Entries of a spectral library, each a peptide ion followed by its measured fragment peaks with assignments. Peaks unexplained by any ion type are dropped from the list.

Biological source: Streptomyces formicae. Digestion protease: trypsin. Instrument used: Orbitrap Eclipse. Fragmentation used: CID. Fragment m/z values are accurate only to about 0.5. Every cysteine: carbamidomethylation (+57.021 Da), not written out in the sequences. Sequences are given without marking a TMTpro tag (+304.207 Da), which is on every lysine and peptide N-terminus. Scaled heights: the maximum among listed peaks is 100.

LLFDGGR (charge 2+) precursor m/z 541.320
175.13 / 1.7 "y1"
272.10 / 10.4 "y3-NH3"
289.14 / 63.5 "y3"
418.33 / 4.1 "b1"
531.42 / 3.5 "b2"
664.33 / 2.1 "y6"
678.48 / 2.7 "b3"
793.51 / 100.0 "b4"
794.48 / 5.0 "b4 M+1"
907.54 / 3.7 "b6"
Assignment confidence: 0.95

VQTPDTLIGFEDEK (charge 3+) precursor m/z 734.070
451.30 / 100.0 "y1"
452.21 / 22.9 "y1 M+1"
514.74 / 12.7 "y6(2+)"
521.27 / 69.9 "b7-H2O(2+)"
530.27 / 52.6 "b7(2+)"
580.39 / 46.3 "y2"
581.34 / 18.9 "y2 M+1"
586.83 / 89.4 "b8(2+)"
605.40 / 26.7 "a3"
615.34 / 78.4 "b9(2+) or b3-H2O"
633.39 / 28.2 "b3"
689.38 / 65.6 "b10(2+)"
695.38 / 95.4 "y3"
696.35 / 31.7 "y3 M+1"
753.86 / 14.3 "b11(2+)"
806.39 / 12.3 "y4-H2O"
824.45 / 52.5 "y4"
825.34 / 22.8 "y4 M+1"
875.37 / 22.6 "b13(2+)"
971.54 / 23.6 "y5"
1028.51 / 71.6 "y6"
1029.50 / 48.7 "y6 M+1"
1059.62 / 41.3 "b7"
1060.56 / 29.2 "b7 M+1"
1141.61 / 11.9 "y7"
1172.67 / 53.3 "b8"
1173.67 / 46.2 "b8 M+1"
1229.62 / 12.3 "b9"
Assignment confidence: 0.99